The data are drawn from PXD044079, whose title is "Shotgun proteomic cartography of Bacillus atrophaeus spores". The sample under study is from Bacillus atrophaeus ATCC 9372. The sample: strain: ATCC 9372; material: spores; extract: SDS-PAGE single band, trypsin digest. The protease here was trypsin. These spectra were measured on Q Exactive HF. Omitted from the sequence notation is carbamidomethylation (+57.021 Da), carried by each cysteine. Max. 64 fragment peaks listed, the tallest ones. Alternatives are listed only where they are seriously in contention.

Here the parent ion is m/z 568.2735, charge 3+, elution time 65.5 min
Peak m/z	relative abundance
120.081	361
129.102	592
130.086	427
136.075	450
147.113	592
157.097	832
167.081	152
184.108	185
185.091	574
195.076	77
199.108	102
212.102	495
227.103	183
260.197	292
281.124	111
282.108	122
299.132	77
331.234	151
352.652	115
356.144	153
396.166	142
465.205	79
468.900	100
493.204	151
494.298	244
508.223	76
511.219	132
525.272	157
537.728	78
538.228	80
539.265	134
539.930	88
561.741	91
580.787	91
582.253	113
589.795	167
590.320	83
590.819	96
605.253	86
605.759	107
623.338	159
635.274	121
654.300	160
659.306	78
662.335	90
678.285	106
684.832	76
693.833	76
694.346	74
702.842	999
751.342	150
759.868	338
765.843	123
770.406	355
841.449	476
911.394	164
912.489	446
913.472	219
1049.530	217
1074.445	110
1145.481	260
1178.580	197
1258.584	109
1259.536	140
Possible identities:
  SPNPEEHAAFEYAIK	near certain, 99%
Mods: none | Formula: C77H111N19O25 | Precursor mass error: -0.7 ppm | Intensity explained: 80% | Backbone bonds with an ion: 13 of 14 | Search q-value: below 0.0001 | Protein match: Phosphoglucomutase (BATR1942_02255, A0ABN3Z9K5) | Organism: Bacillus atrophaeus | Residues whose order the peaks leave open: P4-E5
Marked peaks: y1 at 147.11; y2 at 260.20; y3 at 331.23; y4 at 494.30; y5 at 623.34; y6 at 770.41; y7 at 841.45; y8 at 912.49; y9 at 1049.53; y9++ at 525.27; y10 at 1178.58; y10++ at 589.80; y12++ at 702.84; y12+++ at 468.90; y13++ at 759.87; y14+++ at 539.27; b2 at 185.09; b3 at 299.13; b7++ at 396.17; y1-H2O at 129.10; y1-NH3 at 130.09; y10-H2O++ at 580.79; y12-H2O++ at 693.83; y13-NH3++ at 751.34; b2-H2O at 167.08; b3-H2O at 281.12; b3-NH3 at 282.11; b12-NH3++ at 678.29; a2 at 157.10; PN-CO internal at 184.11; PE-CO internal at 199.11; PN internal at 212.10; PE internal at 227.10; PEE internal at 356.14; PEEH internal at 493.20; AFEY internal at 511.22; PEEHAA internal at 635.27; imm(F) at 120.08; imm(Y) at 136.08